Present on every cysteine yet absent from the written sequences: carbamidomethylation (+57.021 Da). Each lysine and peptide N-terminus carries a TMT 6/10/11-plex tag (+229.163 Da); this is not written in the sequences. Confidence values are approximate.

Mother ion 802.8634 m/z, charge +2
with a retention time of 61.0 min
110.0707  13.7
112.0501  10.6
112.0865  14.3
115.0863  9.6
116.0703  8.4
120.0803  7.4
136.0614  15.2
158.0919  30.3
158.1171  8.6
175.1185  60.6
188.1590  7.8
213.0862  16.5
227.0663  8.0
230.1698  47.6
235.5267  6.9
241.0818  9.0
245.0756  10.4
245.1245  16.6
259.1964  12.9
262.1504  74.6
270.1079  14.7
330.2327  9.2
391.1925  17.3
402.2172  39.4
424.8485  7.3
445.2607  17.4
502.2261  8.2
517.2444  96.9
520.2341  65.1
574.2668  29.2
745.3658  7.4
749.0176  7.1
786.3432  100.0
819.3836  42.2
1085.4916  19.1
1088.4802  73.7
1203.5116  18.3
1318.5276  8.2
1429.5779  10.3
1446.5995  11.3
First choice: GDDGPDIADEESR, 99%
Mass error: -2.6 ppm | Share of listed intensity explained: 83% | Species: Homo sapiens | Observed mass: 1603.712 Da | Residues whose order the peaks leave open: P5-D6, I7-D9
Assigned peaks: 112.09 imm. R-NH3 | 158.09 y1-NH3 | 175.12 y1 | 213.09 internal-PD | 227.07 internal-DE-H2O | 230.17 cleaved tag | 245.08 internal-DE | 245.12 y2-NH3 | 259.20 a1 | 262.15 y2 | 270.11 internal-DGP | 391.19 y3 | 402.22 b2 | 502.23 y4-H2O | 517.24 b3 | 520.23 y4 | 574.27 b4 | 786.34 b6 | 819.38 y7 | 1085.49 b9 | 1088.48 y10 | 1203.51 y11 | 1318.53 y12

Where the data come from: Species of origin: Homo sapiens. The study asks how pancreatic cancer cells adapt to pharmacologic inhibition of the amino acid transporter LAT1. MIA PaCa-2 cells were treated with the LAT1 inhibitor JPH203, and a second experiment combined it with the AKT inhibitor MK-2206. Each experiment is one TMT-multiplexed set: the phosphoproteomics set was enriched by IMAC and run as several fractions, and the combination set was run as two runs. Experimental condition: strain: MIA PaCa-2; material: cells. Protease used: trypsin. The measurements were made on Q Exactive.